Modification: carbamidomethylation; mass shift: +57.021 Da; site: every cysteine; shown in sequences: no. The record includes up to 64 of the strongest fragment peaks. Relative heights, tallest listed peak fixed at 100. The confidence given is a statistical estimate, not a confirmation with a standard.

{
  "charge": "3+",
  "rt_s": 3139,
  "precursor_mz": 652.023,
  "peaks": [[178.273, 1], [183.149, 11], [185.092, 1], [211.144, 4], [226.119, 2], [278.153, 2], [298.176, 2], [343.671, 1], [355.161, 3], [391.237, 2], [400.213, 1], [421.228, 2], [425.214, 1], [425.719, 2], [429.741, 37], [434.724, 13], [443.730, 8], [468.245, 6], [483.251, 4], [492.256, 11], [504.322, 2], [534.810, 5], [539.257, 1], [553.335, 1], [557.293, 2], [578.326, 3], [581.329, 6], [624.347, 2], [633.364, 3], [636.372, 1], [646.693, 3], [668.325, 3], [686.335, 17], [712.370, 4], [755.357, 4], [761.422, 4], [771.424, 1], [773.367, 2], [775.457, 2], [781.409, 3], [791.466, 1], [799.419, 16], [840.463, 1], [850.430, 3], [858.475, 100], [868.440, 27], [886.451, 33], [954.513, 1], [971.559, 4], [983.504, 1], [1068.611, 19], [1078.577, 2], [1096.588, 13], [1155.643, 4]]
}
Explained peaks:
m/z 278.15: y2 +MK
m/z 391.24: y3 +L
m/z 504.32: y4 +L
m/z 633.36: y5 +E
m/z 761.42: y6 +Q
m/z 858.48: y7 +P
m/z 429.74: y7 2+
m/z 971.56: y8 +I
m/z 1068.61: y9 +P
m/z 534.81: y9 2+
m/z 1155.64: y10 +S
m/z 578.33: y10 2+
m/z 557.29: b4
m/z 686.34: b5 +E
m/z 343.67: b5 2+
m/z 799.42: b6 +I
m/z 400.21: b6 2+
m/z 886.45: b7 +S
m/z 443.73: b7 2+
m/z 983.50: b8 +P
m/z 492.26: b8 2+
m/z 1096.59: b9 +I
m/z 840.46: y7-H2O
m/z 421.23: y7-NH3 2+
m/z 668.33: b5-H2O
m/z 781.41: b6-H2O
m/z 868.44: b7-H2O
m/z 434.72: b7-H2O 2+
m/z 483.25: b8-H2O 2+
m/z 1078.58: b9-H2O
m/z 771.42: a6
m/z 183.15: PI-CO internal
m/z 185.09: SP internal
m/z 211.14: PI internal
m/z 226.12: PQ internal
m/z 298.18: ISP internal
m/z 355.16: PQE internal
m/z 468.25: IPQE internal
m/z 581.33: PQELL internal
m/z 712.37: PQELLM internal
Likeliest peptide: KK(+42.01)EEEISPIPQELLMK
Probability correct: 75%
Other candidates: K(+42.01)KEEEISPIPQELLMK (10%); (+42.01)-KKEEEISPIPQELLMK (5%)
Positional isomers that this scan does not fully resolve.
Source protein: DNA replication licensing factor MCM2 (MCM2, P29469); Location: 750-765; Taxon: Saccharomyces cerevisiae; Observed mass: 1953.047 Da

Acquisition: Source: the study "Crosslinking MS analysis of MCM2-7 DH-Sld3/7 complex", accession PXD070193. The biological material was derived from Saccharomyces cerevisiae. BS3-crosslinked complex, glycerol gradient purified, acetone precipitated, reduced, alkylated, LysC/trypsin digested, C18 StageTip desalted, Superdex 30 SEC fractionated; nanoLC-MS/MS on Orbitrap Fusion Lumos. The peptides result from digestion with trypsin. The instrument used was Orbitrap Fusion Lumos.